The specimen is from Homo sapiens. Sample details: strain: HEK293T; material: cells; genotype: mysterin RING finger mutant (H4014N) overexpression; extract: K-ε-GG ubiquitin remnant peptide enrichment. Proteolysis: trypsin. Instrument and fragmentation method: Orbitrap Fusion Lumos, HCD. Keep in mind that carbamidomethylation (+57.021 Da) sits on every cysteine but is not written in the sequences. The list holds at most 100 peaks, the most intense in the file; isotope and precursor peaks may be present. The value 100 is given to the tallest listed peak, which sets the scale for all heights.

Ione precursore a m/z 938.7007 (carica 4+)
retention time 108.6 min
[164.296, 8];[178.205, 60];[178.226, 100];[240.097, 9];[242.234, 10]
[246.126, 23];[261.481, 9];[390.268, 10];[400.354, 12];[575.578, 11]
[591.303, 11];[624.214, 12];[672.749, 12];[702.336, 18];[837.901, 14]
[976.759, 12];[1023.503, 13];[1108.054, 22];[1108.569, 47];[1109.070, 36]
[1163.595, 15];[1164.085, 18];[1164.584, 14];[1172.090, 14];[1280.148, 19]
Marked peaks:
702.336: y6
837.901: y13^2
1108.054: y18^2
1172.090: y19^2 +Q
1163.595: y19-NH3^2
246.126: a2
First choice: CIESNMLTDMTLQGIEQISK[GG]VYMHLPQTDNK (55%); something else (45%)
Measured neutral mass: 3750.774 Da